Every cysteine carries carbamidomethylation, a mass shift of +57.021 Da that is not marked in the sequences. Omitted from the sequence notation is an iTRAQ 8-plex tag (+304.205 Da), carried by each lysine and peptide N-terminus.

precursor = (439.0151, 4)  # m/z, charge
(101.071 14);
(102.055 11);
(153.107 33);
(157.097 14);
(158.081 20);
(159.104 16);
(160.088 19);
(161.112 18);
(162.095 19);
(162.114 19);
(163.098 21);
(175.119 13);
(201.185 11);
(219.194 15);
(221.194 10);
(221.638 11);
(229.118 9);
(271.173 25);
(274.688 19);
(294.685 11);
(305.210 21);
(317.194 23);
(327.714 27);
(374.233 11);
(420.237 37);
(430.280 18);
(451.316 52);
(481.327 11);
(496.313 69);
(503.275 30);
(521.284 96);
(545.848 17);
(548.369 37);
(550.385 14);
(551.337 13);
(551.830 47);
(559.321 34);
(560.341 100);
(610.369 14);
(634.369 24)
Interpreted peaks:
mz,ion
101.071,imm(Q)
102.055,imm(E)
175.119,y1
305.210,intact tag
317.194,y3
420.237,b1
430.280,y4
496.313,y6²⁺
503.275,b2-H2O
521.284,b2
551.337,y7-H2O²⁺
551.830,y7-NH3²⁺
559.321,y5
560.341,y7²⁺
634.369,b3
Possible identities: {"DTIQKEIAAR": 0.99}
PTMs: only the fixed ones
Formula: C62[13C]14H133N21[15N]2O23
Precursor mass error: -2.4 ppm
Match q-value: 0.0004
Protein: Uncharacterized protein (PTTT1_LOCUS9473, A0A8J9SXT2)
Protein positions: 219-228
Organism: Phaeodactylum tricornutum
Measured neutral mass: 1752.031 Da

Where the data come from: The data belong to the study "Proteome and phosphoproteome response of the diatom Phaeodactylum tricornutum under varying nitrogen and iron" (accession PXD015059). The sample originates from Phaeodactylum tricornutum. Conditions of this sample: material: cells. Digest: trypsin. The instrument in this experiment was LTQ Orbitrap Velos.